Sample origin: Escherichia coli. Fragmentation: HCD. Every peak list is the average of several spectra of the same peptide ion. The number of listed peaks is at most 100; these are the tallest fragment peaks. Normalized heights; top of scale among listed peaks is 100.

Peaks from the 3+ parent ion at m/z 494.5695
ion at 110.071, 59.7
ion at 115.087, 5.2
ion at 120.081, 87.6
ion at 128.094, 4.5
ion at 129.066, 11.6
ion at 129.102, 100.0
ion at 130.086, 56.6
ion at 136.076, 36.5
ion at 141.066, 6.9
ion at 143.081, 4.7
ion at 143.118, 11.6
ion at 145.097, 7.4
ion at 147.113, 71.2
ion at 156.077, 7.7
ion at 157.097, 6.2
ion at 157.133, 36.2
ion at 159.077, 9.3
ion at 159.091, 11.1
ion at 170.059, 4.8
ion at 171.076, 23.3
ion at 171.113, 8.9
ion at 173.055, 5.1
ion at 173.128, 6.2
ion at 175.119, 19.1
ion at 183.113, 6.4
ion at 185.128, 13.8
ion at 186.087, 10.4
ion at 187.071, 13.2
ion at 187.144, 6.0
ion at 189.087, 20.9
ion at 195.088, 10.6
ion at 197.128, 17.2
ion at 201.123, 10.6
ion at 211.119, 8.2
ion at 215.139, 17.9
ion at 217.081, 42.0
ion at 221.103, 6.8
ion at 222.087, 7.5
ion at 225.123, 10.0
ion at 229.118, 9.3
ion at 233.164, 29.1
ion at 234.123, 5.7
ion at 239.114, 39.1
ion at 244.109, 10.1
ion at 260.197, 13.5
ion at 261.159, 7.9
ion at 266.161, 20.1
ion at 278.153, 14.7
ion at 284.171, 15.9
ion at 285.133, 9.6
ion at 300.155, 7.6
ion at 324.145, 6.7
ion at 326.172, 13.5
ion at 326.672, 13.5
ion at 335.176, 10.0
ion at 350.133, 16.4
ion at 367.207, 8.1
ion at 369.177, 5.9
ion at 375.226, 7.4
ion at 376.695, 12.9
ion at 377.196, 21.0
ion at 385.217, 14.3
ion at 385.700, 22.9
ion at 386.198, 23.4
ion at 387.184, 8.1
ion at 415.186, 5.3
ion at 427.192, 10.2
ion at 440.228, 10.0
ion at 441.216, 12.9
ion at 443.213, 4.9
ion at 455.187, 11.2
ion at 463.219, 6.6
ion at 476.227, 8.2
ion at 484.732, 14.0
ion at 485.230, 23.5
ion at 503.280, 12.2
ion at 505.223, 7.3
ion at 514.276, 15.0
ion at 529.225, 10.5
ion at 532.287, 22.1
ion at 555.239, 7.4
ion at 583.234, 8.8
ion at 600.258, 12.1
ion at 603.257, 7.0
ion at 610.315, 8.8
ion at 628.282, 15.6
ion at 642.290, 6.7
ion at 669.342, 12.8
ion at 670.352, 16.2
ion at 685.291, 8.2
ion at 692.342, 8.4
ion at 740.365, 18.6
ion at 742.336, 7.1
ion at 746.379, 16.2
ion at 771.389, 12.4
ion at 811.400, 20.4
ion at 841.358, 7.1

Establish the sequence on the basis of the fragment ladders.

The uncharged mass of the precursor at m/z 494.5695 (3+) is 1480.687 Da.

The y series is read from the C-terminus and starts from water plus a proton (19.018):
y1 147.113: +128.095 = K
y2 278.153: +131.040 = M
y3 441.216: +163.063 = Y
y(n) 740.365: +299.149 = a gap, perhaps L/I + W
y(n) 811.400: +71.035 = A
Final y -> MH+: 670.29 = a gap of unknown composition

The b-ion series, read from the N-terminus, with a start of 1.007 (one proton):
b(n) 157.097: +156.090 = a gap, perhaps R, or G + V
b(n) 415.186: +258.089 = a gap consistent with E + E
b(n) 529.225: +114.039 = N
b(n) 600.258: +71.033 = A
b(n) 742.336: +142.078 = a gap consistent with A + A

The complement of y 811.400 lies 71.04 from b 600.258: A

Partial sequence: [156.090 Da][258.089 Da]NAAA[299.149 Da]YMK.

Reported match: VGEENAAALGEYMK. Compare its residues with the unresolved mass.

Gap 156.090 -> VG (156.090)
Gap 258.089 -> EE (258.085)
Gap 299.149 -> LGE (299.148)
Whole peptide: calculated 1480.687 Da, measured 1480.687.

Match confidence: 99%
Ion assignments:
- a2, 129.102
- y1-NH3, 130.086
- imm. Y, 136.076
- y1, 147.113
- b2, 157.097
- y2, 278.153
- internal-LGE, 300.155
- internal-GEY, 350.133
- a4, 387.184
- b4, 415.186
- y3, 441.216
- internal-LGEY, 463.219
- b5, 529.225
- b6-NH3, 583.234
- b6, 600.258
- y6, 740.365
- b8, 742.336
- y7, 811.400